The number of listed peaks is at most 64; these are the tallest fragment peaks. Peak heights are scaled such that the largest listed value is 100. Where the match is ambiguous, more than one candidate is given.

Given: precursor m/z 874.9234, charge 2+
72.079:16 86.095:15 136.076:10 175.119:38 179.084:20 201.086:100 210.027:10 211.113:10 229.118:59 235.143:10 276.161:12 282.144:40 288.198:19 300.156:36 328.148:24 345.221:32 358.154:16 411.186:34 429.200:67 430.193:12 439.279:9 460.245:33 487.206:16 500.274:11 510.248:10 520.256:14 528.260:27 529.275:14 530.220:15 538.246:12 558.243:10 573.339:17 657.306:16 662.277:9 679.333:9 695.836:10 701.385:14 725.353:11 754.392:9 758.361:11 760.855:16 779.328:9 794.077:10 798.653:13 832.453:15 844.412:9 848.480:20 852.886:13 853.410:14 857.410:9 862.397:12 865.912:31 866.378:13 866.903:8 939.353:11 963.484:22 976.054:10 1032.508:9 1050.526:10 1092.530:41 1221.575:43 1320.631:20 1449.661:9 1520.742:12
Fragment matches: 175.119 y1, 288.198 y2, 345.221 y3, 460.245 y4, 573.339 y5, 701.385 y6, 963.484 y8, 1092.530 y9, 1221.575 y10, 1320.631 y11, 1449.661 y12, 725.353 y12²⁺, 1520.742 y13, 760.855 y13²⁺, 229.118 b2, 300.156 b3, 429.200 b4, 528.260 b5, 657.306 b6, 538.246 y9-NH3²⁺, 282.144 b3-H2O, 411.186 b4-H2O, 510.248 b5-H2O, 865.912 prec-H2O²⁺, 201.086 internal AE, 72.079 imm. V, 86.095 imm. L/I
Best match: EVAEVEEDFQLDGLR
Probability: 99%
Modifications: none; Calculated mass: 1747.8265 Da; Explained intensity: 64%; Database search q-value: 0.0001; From protein: Electron transfer flavoprotein beta subunit (etfB, I3R1C0); Location: 9-23; Taxon: Haloferax mediterranei; Precursor neutral mass: 1747.832 Da; Order taken from the database: E1-V2, D8-F9

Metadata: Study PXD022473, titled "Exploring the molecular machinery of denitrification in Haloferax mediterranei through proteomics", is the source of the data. Species sampled: Haloferax mediterranei ATCC 33500. Conditions of this sample: strain: R-4 (ATCC 33500); material: membrane fraction (detergent micelles); genotype: wild type; treatment: anaerobic with 50 mM nitrate (denitrifying); time: 6 days anaerobic incubation; medium: 20% salt water with 0.5% yeast extract; extract: Triton X-100 solubilised membrane proteins; method: reversed-phase peptide LC, positive ESI QTOF, Auto MS/MS. Proteolysis was carried out with trypsin. Fragmentation = CID.